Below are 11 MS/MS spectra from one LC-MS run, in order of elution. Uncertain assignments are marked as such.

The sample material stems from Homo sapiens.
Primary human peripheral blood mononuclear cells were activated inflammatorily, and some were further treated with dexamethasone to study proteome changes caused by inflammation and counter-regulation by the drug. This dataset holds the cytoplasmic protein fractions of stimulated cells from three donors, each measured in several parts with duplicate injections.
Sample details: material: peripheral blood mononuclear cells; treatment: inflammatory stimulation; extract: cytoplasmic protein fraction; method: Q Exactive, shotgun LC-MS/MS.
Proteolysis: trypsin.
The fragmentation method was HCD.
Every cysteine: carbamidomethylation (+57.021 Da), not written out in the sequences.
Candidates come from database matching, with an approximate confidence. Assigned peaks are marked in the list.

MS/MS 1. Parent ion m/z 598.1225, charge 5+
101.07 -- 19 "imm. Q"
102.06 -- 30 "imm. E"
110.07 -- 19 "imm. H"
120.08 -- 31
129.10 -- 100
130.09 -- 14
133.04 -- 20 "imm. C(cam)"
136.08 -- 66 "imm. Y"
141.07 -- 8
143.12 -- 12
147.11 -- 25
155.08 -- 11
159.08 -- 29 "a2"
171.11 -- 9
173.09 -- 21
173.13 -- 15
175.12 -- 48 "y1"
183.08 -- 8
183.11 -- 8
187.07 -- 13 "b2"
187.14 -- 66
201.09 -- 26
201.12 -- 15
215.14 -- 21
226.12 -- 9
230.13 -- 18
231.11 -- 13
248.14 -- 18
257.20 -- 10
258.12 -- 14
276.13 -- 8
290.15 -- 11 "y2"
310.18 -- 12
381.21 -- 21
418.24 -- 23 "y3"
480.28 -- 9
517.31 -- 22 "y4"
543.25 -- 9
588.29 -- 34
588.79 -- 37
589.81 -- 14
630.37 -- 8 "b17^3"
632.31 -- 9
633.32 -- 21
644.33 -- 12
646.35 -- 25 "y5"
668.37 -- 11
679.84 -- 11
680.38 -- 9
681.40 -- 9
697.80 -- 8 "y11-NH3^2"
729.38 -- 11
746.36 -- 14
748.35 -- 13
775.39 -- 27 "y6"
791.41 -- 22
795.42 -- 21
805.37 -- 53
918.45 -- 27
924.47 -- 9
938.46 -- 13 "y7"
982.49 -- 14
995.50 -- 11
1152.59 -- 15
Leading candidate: DAIKKKLTGIKHELQANCYEEVKDR
Estimated confidence: 90%
Modified residues: only the fixed ones | Error: +1.8 ppm | Source protein: Cofilin-1 (CFL1, P23528) | Taxon: Homo sapiens

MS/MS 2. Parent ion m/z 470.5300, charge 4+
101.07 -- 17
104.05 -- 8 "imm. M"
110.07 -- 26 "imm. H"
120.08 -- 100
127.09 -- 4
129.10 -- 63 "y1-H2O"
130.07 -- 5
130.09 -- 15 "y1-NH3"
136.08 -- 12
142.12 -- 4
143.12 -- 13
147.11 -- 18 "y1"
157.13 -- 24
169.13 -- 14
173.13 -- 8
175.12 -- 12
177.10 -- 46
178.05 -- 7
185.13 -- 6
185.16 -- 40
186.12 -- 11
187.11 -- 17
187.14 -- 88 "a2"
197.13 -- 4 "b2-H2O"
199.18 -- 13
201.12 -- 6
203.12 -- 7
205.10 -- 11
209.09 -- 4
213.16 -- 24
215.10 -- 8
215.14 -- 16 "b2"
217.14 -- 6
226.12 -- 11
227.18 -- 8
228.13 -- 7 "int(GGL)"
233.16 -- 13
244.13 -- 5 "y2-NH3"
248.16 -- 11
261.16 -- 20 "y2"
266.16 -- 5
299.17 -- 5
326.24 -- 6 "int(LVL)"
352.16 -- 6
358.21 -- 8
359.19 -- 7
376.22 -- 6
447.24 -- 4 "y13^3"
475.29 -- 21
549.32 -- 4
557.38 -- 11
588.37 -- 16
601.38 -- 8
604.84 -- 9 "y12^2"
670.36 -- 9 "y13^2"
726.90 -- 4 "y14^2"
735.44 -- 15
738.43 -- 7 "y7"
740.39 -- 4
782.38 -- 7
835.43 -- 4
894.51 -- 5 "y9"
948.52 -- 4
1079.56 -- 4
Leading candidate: TLVLLMGKEGVHGGLINK
Estimated confidence: 90%
Modified residues: none | Error: +7.9 ppm | Source protein: Profilin-1 (PFN1, P07737) | Taxon: Homo sapiens

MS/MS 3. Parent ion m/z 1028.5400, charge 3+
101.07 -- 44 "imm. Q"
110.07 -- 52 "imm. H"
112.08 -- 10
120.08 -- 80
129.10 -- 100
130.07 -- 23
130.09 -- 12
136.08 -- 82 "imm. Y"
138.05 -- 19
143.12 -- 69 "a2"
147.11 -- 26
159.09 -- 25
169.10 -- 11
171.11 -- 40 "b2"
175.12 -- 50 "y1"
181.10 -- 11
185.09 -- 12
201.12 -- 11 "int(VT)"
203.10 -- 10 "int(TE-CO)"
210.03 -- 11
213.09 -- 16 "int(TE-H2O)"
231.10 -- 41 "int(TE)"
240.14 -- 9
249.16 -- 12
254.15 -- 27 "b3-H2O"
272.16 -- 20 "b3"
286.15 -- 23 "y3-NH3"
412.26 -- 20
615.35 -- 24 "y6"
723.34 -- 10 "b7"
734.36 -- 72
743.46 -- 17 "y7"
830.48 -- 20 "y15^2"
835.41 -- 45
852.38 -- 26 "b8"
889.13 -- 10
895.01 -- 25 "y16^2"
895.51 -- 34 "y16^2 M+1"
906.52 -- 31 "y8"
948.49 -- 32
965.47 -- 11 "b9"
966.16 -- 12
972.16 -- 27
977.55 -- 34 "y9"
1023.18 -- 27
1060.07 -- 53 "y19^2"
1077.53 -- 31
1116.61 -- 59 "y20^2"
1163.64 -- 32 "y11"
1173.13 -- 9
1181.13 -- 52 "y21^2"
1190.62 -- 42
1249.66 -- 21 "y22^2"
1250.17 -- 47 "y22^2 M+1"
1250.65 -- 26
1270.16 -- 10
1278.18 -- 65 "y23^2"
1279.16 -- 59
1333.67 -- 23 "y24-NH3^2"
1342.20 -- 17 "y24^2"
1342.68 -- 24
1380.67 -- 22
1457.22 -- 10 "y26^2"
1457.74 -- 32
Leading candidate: AVTEQGHELSNEERNLLSVAYKNVVGAR
Estimated confidence: 90%
Modified residues: none | Error: +6.0 ppm | Source protein: 14-3-3 protein beta/alpha (YWHAB, P31946) | Taxon: Homo sapiens

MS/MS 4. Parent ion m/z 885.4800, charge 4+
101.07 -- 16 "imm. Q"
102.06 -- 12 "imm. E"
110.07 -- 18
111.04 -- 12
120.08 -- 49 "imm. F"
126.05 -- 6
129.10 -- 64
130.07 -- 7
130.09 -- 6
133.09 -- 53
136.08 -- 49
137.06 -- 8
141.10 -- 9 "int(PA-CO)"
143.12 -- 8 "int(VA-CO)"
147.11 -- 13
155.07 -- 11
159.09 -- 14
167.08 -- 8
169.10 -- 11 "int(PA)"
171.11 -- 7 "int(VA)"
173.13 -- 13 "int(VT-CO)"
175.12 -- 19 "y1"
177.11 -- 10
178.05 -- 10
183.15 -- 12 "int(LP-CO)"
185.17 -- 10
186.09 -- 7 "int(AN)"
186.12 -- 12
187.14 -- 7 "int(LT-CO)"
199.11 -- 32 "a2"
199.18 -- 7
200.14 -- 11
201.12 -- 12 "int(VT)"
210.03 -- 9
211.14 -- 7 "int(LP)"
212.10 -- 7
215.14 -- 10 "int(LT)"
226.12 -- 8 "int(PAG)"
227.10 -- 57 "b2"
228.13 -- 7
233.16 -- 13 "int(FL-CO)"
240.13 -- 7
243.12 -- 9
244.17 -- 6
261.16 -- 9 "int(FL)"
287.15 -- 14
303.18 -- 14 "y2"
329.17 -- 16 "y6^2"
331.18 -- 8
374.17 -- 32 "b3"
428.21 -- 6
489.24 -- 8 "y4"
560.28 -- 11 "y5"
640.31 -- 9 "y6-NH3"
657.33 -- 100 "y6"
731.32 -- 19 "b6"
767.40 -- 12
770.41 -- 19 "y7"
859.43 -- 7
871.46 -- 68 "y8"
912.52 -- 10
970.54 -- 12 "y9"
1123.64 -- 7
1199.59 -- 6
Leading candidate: PEFLEDPSVLTKDKLKSELVANNVTLPAGEQR with an M+1 precursor
Estimated confidence: 70%
Lower-ranked matches: PEFLEDPSVLTKDKLKSELVANN[Deamidated]VTLPAGEQR (10%); PEFLEDPSVLTKDKLKSELVAN[Deamidated]NVTLPAGEQR (5%)
Source protein: Lamina-associated polypeptide 2, isoform alpha (TMPO, P42166) | Taxon: Homo sapiens

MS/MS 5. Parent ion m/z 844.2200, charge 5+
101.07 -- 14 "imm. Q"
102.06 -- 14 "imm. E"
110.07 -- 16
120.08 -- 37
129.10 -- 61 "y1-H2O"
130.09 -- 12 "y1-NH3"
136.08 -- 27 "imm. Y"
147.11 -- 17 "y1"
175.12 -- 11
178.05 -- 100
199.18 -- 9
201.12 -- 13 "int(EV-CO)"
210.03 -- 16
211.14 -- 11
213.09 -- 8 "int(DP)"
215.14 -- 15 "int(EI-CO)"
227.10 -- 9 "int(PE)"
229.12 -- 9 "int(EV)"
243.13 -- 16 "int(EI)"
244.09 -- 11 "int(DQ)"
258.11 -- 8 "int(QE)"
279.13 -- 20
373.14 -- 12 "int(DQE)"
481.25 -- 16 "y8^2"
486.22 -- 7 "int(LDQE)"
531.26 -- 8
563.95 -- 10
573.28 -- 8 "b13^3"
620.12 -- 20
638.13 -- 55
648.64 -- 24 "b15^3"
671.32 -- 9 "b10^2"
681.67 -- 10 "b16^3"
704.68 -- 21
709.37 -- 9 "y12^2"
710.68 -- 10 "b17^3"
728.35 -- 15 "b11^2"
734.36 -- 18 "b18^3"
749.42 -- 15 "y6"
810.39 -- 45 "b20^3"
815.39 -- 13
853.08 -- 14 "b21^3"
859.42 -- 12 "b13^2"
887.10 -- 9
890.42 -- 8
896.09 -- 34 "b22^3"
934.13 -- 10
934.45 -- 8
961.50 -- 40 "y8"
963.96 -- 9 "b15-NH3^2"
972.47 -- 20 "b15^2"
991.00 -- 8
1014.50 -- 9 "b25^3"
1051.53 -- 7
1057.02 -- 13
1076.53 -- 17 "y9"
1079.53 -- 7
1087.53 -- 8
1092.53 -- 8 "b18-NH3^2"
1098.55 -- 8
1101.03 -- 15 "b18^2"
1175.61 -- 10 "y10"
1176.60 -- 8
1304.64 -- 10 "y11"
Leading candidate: LQEEERERRDNYVPEVSALDQEIIEVDPDTKEMLK with an M+1 precursor
Estimated confidence: 80%
Lower-ranked matches: LQEEERERRDNYVPEVSALDQ[Deamidated]EIIEVDPDTKEMLK (5%)
Source protein: Small ribosomal subunit protein eS17 (RPS17, P08708) | Taxon: Homo sapiens

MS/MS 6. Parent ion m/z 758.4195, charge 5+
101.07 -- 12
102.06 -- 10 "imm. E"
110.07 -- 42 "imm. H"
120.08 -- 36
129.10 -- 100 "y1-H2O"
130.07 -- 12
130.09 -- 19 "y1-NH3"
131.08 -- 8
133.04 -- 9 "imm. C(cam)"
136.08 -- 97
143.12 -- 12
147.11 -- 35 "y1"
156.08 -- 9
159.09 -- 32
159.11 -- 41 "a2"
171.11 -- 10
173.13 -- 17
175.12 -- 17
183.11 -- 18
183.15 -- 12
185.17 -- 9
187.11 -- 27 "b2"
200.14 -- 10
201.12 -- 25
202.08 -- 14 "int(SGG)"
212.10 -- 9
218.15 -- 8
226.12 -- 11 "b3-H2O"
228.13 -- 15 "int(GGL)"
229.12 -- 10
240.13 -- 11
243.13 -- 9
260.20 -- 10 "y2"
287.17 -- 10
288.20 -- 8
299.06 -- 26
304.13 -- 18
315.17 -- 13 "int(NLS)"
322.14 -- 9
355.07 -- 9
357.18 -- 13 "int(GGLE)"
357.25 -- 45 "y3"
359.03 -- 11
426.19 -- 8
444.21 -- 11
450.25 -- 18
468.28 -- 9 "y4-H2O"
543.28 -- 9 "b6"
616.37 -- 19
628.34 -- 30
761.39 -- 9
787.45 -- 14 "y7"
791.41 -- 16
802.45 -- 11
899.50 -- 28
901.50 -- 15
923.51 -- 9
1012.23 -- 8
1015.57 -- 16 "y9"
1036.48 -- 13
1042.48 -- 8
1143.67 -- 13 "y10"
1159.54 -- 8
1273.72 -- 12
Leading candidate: VSGGLEVLAEKCPNLTHLNLSGNKIKDLSTIEPLK
Estimated confidence: 60%

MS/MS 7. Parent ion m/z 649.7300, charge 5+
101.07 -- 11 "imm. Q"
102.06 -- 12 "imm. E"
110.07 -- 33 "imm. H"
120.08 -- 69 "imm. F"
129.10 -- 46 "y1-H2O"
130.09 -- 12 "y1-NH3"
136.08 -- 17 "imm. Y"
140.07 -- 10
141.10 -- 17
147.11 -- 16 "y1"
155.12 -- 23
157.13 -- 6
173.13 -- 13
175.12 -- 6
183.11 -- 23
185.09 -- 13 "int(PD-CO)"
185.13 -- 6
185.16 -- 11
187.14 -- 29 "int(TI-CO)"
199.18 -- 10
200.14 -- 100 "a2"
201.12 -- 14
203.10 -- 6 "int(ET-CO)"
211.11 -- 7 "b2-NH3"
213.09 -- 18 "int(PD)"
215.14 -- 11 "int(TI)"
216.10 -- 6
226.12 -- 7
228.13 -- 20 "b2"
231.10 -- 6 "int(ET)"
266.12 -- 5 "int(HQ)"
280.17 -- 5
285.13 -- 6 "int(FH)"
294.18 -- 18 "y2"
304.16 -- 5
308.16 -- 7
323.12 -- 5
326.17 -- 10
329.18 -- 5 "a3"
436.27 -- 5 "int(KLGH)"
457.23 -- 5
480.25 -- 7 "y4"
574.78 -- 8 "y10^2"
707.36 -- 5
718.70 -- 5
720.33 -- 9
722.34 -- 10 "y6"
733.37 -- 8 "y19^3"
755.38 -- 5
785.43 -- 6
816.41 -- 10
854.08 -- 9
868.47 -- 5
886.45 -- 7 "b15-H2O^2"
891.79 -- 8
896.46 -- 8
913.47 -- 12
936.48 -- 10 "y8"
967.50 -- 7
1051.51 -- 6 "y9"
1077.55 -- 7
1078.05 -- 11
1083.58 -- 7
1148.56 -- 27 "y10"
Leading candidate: NIETIIN[Deamidated]TFHQYSVKLGHPDTLNQGEFK
Estimated confidence: 55%
Lower-ranked matches: NIETIINTFHQ[Deamidated]YSVKLGHPDTLNQGEFK (30%)
The site of the modification is ambiguous.
Source protein: Protein S100-A9 (S100A9, P06702) | Taxon: Homo sapiens

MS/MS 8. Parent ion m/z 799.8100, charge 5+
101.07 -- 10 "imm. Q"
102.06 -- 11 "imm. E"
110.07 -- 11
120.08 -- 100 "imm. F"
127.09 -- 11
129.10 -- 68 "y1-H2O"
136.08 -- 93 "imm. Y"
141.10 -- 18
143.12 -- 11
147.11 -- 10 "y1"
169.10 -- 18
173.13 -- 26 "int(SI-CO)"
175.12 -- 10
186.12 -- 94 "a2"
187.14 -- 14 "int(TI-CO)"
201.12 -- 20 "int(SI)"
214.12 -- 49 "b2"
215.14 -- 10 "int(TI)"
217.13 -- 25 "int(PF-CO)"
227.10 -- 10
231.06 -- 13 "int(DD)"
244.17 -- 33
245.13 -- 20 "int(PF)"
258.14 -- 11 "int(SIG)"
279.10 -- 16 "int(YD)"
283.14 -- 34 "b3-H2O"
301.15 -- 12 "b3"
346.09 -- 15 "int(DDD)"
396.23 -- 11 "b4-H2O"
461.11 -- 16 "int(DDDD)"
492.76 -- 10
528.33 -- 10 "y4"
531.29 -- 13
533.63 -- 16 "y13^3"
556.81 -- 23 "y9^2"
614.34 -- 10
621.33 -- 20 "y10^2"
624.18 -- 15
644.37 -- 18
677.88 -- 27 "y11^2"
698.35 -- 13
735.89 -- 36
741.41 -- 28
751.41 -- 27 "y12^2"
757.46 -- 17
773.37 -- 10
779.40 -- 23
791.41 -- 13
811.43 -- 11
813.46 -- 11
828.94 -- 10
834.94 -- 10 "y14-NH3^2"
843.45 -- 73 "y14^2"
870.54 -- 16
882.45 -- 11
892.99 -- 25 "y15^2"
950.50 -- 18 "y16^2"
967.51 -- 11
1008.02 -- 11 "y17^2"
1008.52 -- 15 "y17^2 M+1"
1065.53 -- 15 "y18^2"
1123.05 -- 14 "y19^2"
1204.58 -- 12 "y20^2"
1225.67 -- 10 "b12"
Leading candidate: NVSIGIVGKDLEFTIYDDDDVSPFLEGLEERPQRK with an M+1 precursor
Estimated confidence: 90%
Modified residues: none | Source protein: Proteasome subunit alpha type-1 (PSMA1, P25786) | Taxon: Homo sapiens

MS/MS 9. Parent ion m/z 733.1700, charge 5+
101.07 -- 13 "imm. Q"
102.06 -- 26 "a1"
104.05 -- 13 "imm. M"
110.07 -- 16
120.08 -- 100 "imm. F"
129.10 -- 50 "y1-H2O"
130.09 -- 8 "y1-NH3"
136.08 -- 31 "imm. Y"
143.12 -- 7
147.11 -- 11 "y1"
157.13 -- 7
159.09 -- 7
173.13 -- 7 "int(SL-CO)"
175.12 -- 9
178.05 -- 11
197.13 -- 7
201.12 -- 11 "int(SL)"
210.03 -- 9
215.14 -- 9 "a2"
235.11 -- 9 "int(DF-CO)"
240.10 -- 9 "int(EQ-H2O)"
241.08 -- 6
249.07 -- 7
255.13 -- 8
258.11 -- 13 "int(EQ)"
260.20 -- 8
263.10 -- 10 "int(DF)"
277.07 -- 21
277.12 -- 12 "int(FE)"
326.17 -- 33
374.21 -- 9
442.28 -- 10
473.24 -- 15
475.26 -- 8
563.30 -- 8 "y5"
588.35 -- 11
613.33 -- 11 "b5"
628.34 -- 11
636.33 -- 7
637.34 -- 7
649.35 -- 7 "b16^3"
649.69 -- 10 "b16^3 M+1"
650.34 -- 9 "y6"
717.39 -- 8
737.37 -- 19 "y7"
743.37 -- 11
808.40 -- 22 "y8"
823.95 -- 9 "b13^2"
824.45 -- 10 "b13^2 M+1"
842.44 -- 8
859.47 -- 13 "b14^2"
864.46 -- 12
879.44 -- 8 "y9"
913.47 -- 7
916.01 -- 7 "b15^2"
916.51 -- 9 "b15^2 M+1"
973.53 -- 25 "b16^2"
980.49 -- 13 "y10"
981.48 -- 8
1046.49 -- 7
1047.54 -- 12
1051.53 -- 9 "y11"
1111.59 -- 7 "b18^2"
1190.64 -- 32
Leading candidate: EIVRDIKEKLCYVALDFEQEMATAASSSSLEK with an M+1 precursor
Estimated confidence: 90%
Modified residues: only the fixed ones

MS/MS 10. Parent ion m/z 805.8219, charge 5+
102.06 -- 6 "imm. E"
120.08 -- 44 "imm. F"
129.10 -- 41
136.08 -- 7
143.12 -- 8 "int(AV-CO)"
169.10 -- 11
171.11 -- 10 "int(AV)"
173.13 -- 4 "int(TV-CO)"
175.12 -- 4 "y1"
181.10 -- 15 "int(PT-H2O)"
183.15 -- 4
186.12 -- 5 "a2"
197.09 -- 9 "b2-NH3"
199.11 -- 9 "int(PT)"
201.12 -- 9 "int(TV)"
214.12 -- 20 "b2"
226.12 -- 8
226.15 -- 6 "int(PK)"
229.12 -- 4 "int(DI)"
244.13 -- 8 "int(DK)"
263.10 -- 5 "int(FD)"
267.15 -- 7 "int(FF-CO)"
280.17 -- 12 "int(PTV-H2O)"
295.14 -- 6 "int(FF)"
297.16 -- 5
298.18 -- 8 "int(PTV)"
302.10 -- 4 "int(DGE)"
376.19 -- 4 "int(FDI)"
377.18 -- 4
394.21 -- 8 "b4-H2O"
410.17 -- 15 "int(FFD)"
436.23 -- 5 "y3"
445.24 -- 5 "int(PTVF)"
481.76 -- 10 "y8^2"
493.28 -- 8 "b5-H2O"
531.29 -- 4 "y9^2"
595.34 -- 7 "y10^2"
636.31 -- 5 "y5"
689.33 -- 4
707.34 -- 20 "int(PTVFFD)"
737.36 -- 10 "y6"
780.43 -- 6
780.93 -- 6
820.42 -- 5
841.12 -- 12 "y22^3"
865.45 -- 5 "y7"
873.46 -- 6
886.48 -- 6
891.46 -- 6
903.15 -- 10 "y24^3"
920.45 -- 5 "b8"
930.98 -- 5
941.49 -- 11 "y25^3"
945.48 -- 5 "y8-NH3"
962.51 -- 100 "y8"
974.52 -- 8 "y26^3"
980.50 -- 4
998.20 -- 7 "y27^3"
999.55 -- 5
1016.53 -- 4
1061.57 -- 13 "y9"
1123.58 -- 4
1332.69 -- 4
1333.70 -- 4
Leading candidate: VNPTVFFDIAVDGEPLGRVSFELFADKVPKTAENFR
Estimated confidence: 90%
Modified residues: none | Error: -0.1 ppm | Source protein: Peptidyl-prolyl cis-trans isomerase A (PPIA, P62937) | Taxon: Homo sapiens

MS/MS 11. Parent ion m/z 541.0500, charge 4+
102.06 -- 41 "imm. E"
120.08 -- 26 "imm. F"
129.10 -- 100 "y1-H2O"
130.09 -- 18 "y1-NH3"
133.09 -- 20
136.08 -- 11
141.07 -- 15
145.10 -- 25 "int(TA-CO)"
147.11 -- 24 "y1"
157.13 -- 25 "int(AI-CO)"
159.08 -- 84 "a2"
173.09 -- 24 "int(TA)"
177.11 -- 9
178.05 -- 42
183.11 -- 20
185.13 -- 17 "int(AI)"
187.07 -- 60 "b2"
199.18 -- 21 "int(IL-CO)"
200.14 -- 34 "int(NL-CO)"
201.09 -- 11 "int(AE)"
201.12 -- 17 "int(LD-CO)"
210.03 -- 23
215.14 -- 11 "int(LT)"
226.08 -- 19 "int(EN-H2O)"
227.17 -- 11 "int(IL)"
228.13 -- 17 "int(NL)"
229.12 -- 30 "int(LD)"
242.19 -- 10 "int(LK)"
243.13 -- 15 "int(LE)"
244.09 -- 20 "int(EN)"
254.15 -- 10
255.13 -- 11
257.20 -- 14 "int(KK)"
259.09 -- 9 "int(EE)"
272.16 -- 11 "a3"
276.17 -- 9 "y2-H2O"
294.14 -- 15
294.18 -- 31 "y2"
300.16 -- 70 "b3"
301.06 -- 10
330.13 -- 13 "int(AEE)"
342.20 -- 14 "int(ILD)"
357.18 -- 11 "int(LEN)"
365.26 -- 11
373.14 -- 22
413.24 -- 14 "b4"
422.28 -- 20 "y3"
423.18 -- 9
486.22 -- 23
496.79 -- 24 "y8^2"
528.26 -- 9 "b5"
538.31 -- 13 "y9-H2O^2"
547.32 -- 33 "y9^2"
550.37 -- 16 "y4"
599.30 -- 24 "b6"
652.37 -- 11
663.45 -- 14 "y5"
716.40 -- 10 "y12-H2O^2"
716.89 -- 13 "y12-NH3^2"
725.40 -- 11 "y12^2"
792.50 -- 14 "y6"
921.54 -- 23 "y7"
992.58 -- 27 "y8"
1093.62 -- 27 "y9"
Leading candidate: DAILDALENLTAEELKKFK
Estimated confidence: 99%
Modified residues: none | Error: +1.4 ppm | Source protein: Apoptosis-associated speck-like protein containing a CARD (PYCARD, Q9ULZ3) | Taxon: Homo sapiens